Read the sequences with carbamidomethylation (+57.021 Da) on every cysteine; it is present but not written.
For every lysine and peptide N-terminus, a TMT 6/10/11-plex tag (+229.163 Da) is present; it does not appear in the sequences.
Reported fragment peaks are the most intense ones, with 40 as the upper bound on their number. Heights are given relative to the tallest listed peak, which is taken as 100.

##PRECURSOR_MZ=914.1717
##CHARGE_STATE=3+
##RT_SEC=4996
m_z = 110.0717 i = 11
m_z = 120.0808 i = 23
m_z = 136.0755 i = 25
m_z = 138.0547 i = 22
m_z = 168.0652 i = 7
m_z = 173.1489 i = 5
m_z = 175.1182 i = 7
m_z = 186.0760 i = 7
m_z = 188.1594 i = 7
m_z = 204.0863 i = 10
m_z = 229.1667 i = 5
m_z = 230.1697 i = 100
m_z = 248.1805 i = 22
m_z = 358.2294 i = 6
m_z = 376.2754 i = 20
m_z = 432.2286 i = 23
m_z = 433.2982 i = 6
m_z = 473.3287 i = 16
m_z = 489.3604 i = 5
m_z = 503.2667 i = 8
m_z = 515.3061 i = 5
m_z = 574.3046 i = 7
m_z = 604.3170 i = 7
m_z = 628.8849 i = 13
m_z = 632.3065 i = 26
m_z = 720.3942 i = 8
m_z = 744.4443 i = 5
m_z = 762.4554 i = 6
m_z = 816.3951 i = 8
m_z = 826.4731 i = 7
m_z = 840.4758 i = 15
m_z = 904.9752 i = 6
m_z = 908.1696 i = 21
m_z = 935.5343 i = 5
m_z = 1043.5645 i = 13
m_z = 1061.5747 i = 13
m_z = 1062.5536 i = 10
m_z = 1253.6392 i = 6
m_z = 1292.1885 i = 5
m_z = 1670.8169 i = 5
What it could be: unknown

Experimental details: Organism(s): Bos taurus. Experimental condition: strain: Holstein; material: blood plasma. Protein cleavage by trypsin. Recorded on Q Exactive Plus.